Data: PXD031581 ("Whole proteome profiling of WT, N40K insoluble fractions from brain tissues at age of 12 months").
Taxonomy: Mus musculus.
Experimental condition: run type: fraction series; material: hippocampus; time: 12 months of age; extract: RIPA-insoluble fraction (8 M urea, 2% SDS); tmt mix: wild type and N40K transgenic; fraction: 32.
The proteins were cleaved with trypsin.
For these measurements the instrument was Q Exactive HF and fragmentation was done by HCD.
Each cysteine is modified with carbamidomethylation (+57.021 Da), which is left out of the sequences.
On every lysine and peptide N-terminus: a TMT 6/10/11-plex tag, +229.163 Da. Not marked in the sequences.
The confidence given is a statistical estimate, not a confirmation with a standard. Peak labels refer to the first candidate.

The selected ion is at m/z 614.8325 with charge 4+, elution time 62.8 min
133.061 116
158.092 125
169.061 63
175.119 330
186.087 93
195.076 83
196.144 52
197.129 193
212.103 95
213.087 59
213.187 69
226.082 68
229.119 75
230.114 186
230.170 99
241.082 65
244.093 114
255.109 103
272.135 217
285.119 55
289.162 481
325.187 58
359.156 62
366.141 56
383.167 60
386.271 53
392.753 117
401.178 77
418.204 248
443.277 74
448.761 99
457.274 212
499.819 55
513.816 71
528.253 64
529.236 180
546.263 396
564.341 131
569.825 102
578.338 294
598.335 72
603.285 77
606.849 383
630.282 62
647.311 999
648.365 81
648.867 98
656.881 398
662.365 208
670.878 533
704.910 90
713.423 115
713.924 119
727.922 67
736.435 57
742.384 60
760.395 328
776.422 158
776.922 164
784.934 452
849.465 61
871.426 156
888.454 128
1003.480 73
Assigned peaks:
- y(1)-NH3, 158.092
- y(1), 175.119
- GQ internal, 186.087
- TQ-H2O internal, 212.103
- LD internal, 229.119
- TQ internal, 230.114
- intact tag, 230.170
- DQ internal, 244.093
- y(2)-NH3, 272.135
- y(2), 289.162
- TQE internal, 359.156
- b(1), 386.271
- b(4)²⁺, 392.753
- y(3)-NH3, 401.178
- y(3), 418.204
- b(5)-NH3²⁺, 448.761
- b(5)²⁺, 457.274
- b(6)²⁺, 513.816
- y(4)-H2O, 528.253
- y(4)-NH3, 529.236
- y(4), 546.263
- b(7)-NH3²⁺, 569.825
- b(7)²⁺, 578.338
- b(8)-NH3²⁺, 598.335
- b(8)²⁺, 606.849
- y(5)-NH3, 630.282
- y(5), 647.311
- b(9)-NH3²⁺, 662.365
- b(9)²⁺, 670.878
- y(6)-H2O, 742.384
- y(6), 760.395
- b(11)-NH3²⁺, 776.422
- b(11)-NH3²⁺ 13C, 776.922
- b(11)²⁺, 784.934
- y(7)-NH3, 871.426
- y(7), 888.454
- y(8), 1003.480
Suggested sequence: RRIEELEGQLDQLTQENR (99%)
Molecular formula: C99[13C]4H175N32[15N]O36; Calculated monoisotopic mass: 2455.2982 Da; Error: +1.1 ppm; Explained intensity: 75%; Bond coverage: 15 of 17; Protein: IQ motif and SEC7 domain-containing protein 2 (Iqsec2, Q5DU25); Residues: 42-59; Organism: Mus musculus; Order taken from the database: R2-E4